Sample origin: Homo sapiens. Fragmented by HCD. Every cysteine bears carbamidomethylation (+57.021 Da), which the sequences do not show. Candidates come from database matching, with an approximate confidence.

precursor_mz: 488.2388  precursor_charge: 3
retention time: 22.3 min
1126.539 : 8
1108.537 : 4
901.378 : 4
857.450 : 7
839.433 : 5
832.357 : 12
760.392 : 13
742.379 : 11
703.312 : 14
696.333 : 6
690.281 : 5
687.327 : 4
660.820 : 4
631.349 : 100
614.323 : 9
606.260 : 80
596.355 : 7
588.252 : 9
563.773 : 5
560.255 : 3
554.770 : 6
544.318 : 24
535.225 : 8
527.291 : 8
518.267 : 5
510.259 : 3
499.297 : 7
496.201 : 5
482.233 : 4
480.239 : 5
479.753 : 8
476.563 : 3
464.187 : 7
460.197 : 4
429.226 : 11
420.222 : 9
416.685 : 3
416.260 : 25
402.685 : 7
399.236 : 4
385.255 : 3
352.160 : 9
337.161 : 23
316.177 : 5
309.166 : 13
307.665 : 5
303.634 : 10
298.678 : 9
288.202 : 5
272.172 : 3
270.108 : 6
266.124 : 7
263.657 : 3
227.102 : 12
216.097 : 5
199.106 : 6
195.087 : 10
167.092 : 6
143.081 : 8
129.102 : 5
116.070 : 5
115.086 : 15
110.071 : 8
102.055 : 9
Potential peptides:
1. AAGHPGDPESQQRL [99%]
Mods: none
Molecular formula: C60H95N21O22
Monoisotopic mass: 1461.6961 Da
Precursor mass error: -1.0 ppm
Share of listed intensity explained: 85%
Backbone bonds with an ion: 9 of 13
Protein match: Talin-1 (TLN1, Q9Y490)
Position in protein: 1172-1185
Neutral mass: 1461.695 Da
Annotated peaks: 102.06 Imm-E, 110.07 Imm-H, 115.09 a2, 143.08 b2, 167.09 internal-GH-28, 195.09 internal-GH, 199.11 internal-PE-28, 216.10 internal-SQ, 227.10 internal-PE, 266.12 internal-AGH, 270.11 internal-PGD, 288.20 y2, 303.63 b7^2+, 307.67 y5-17^2+, 309.17 a4, 316.18 y5^2+, 337.16 b4, 352.16 b8^2+, 399.24 y3-17, 416.26 y3, 416.69 b9^2+, 420.22 y7-18^2+, 429.23 y7^2+, 460.20 b10^2+, 482.23 precursor-18^3+, 496.20 internal-PGDPE, 527.29 y4-17, 544.32 y4, 554.77 y10-18^2+, 563.77 y10^2+, 588.25 b12^2+, 606.26 b7, 614.32 y5-17, 631.35 y5, 660.82 y12^2+, 687.33 y13-18^2+, 696.33 y13^2+, 703.31 b8, 742.38 y6-18, 760.39 y6, 832.36 b9, 839.43 y7-18, 857.45 y7, 901.38 b10-18, 1108.54 y10-18, 1126.54 y10